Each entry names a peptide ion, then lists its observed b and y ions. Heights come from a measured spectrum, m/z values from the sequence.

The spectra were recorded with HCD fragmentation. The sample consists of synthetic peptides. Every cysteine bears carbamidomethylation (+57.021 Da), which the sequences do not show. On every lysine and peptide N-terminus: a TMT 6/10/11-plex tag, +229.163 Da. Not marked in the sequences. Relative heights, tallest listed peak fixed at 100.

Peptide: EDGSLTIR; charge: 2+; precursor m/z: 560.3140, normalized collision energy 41
175.119=100 (y1)
288.203=11 (y2)
359.213=17 (b1)
389.251=6 (y3)
474.240=40 (b2)
502.335=4 (y4)
531.261=15 (b3)
589.367=3 (y5)
618.293=81 (b4)
646.388=80 (y6)
731.377=53 (b5)
761.415=22 (y7)
832.425=31 (b6)

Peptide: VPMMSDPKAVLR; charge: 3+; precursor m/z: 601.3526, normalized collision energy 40
175.119=23 (y1)
288.203=2 (y2)
329.239=38 (b1)
387.271=2 (y3)
426.291=1 (b2)
456.813=100 (y6²⁺)
458.309=2 (y4)
557.332=8 (b3)
557.843=1 (y8²⁺)
623.363=2 (y9²⁺)
672.875=3 (b8²⁺)
688.372=2 (b4)
688.883=2 (y10²⁺)
708.393=3 (b9²⁺)
737.410=23 (y11²⁺)
757.927=1 (b10²⁺)
775.404=1 (b5)
890.431=12 (b6)
912.619=6 (y6)

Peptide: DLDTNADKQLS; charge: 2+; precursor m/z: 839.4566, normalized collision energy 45
345.197=100 (b1)
458.281=17 (b2)
573.308=58 (b3)
666.364=3 (b8²⁺)
674.356=8 (b4)
704.450=12 (y4)
788.399=15 (b5)
819.477=2 (y5)
859.436=5 (b6)
890.514=2 (y6)
974.463=18 (b7)
1004.557=3 (y7)

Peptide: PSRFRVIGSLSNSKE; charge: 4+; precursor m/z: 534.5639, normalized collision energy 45
148.060=53 (y1)
285.682=10 (b3²⁺)
291.847=16 (b5³⁺)
359.216=45 (b4²⁺)
381.571=7 (b8³⁺)
410.582=35 (b9³⁺)
437.266=18 (b5²⁺)
448.277=14 (b10³⁺)
477.287=13 (b11³⁺)
486.801=9 (b6²⁺)
505.318=74 (y2)
543.343=9 (b7²⁺)
571.853=29 (b8²⁺)
592.350=100 (y3)
615.369=51 (b9²⁺)
663.398=12 (b14³⁺)
671.911=12 (b10²⁺)
706.393=39 (y4)
715.427=18 (b11²⁺)
772.449=12 (b12²⁺)
793.425=20 (y5)
815.965=12 (b13²⁺)

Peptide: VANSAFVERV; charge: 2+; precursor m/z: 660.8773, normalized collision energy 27
118.086=1 (y1)
274.187=65 (y2)
329.239=93 (b1)
400.276=33 (b2)
403.230=5 (y3)
502.298=5 (y4)
514.319=13 (b3)
601.351=13 (b4)
602.338=100 (b9²⁺)
649.367=4 (y5)
672.388=28 (b5)
720.404=4 (y6)
807.436=6 (y7)
819.456=25 (b6)
918.525=15 (b7)
921.479=12 (y8)
992.516=35 (y9)
1047.567=21 (b8)

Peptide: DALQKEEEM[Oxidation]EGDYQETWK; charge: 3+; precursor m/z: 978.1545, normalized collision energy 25
345.197=23 (b1)
376.276=31 (y1)
416.234=7 (b2)
507.821=8 (b5²⁺)
529.318=7 (b3)
542.287=1 (y6²⁺)
562.355=22 (y2)
572.342=18 (b6²⁺)
636.864=30 (b7²⁺)
657.377=6 (b4)
663.403=29 (y3)
701.385=32 (b8²⁺)
766.350=2 (y10²⁺)
774.903=16 (b9²⁺)
792.445=27 (y4)
830.872=2 (y11²⁺)
839.424=39 (b10²⁺)
867.935=10 (b11²⁺)
920.504=17 (y5)
925.448=100 (b12²⁺)
1006.980=23 (b13²⁺)
1071.009=30 (b14²⁺)
1083.567=47 (y6)
1135.530=33 (b15²⁺)
1138.543=4 (y14²⁺)
1143.677=2 (b6)
1186.054=15 (b16²⁺)
1198.594=6 (y7)
1202.573=7 (y15²⁺)
1255.616=18 (y8)
1259.115=5 (y16²⁺)
1272.720=3 (b7)
1279.094=8 (b17²⁺)
1294.633=14 (y17²⁺)
1384.658=5 (y9)
1401.763=3 (b8)
1531.694=3 (y10)
1660.736=3 (y11)

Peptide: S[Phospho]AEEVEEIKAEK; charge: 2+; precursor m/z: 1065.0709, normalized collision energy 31
376.276=100 (y1)
397.169=16 (b1)
505.318=30 (y2)
576.355=41 (y3)
588.374=10 (y6²⁺)
652.895=13 (y7²⁺)
702.429=14 (y8²⁺)
726.291=10 (b4)
766.950=6 (y9²⁺)
866.990=25 (y11²⁺)
933.613=36 (y4)
954.402=5 (b6)
1046.697=21 (y5)
1175.740=23 (y6)
1304.783=21 (y7)
1403.851=16 (y8)
1532.894=6 (y9)
1732.973=8 (y11)

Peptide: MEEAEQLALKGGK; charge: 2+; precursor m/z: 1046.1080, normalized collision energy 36
361.211=22 (b1)
376.276=40 (y1)
433.297=18 (y2)
490.253=42 (b2)
490.319=63 (y3)
619.296=75 (b3)
690.333=31 (b4)
736.964=14 (y10²⁺)
801.452=32 (b10²⁺)
819.376=72 (b5)
847.577=67 (y4)
947.434=82 (b6)
960.661=64 (y5)
1031.698=100 (y6)
1060.518=83 (b7)
1131.555=86 (b8)
1144.782=44 (y7)
1244.639=41 (b9)
1272.840=30 (y8)
1401.883=41 (y9)
1472.920=35 (y10)
1601.897=53 (b10)
1731.005=25 (y12)

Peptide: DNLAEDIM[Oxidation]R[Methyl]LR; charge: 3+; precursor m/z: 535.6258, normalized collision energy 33
175.119=53 (y1)
229.664=7 (y3²⁺)
288.203=17 (y2)
345.197=17 (b1)
359.723=100 (y5²⁺)
417.237=20 (y6²⁺)
459.240=53 (b2)
517.277=13 (y8²⁺)
572.324=69 (b3)
605.355=4 (y4)
630.840=9 (y10²⁺)
643.361=41 (b4)
659.337=8 (b9²⁺)
715.879=13 (b10²⁺)
772.404=25 (b5)
887.431=85 (b6)
1000.515=4 (b7)

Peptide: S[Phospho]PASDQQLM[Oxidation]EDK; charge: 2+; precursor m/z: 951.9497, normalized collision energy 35
376.276=100 (y1)
397.169=94 (b1)
491.303=25 (y2)
565.258=11 (b3)
620.345=20 (y3)
753.869=2 (y11²⁺)
767.317=15 (b5)
880.465=59 (y5)
1008.523=4 (y6)
1023.435=5 (b7)
1136.582=7 (y7)
1251.609=3 (y8)
1338.641=3 (y9)
1506.731=9 (y11)

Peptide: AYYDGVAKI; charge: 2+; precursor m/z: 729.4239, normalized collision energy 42
301.207=100 (b1)
464.271=55 (b2)
489.360=27 (y2)
560.397=33 (y3)
627.334=15 (b3)
659.465=6 (y4)
663.877=4 (b8²⁺)
716.487=39 (y5)
742.361=62 (b4)
799.382=33 (b5)
831.514=9 (y6)
898.451=21 (b6)
969.488=12 (b7)
994.577=6 (y7)
1157.640=4 (y8)

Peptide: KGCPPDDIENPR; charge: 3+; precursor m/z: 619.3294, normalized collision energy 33
175.119=15 (y1)
272.172=17 (y2)
294.218=5 (b1²⁺)
322.728=7 (b2²⁺)
386.215=19 (y3)
402.744=88 (b3²⁺)
451.270=8 (b4²⁺)
478.228=8 (y8²⁺)
526.754=44 (y9²⁺)
557.310=49 (b6²⁺)
614.823=100 (b7²⁺)
628.341=57 (y5)
671.365=14 (b8²⁺)
735.887=28 (b9²⁺)
743.368=31 (y6)
792.908=31 (b10²⁺)
804.480=7 (b3)
858.395=8 (y7)
955.448=35 (y8)
1052.501=38 (y9)

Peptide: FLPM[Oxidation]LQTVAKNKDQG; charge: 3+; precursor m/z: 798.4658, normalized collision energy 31
377.239=57 (b1)
490.323=100 (b2)
574.345=11 (y6²⁺)
609.864=18 (y7²⁺)
659.398=16 (y8²⁺)
676.383=14 (y4)
709.922=14 (y9²⁺)
734.411=9 (b4)
773.951=9 (y10²⁺)
790.426=27 (y5)
802.486=11 (b10²⁺)
830.493=9 (y11²⁺)
847.495=7 (b5)
859.507=7 (b11²⁺)
952.537=43 (y13²⁺)
1009.079=11 (y14²⁺)
1147.684=9 (y6)
1218.721=11 (y7)
1418.837=5 (y9)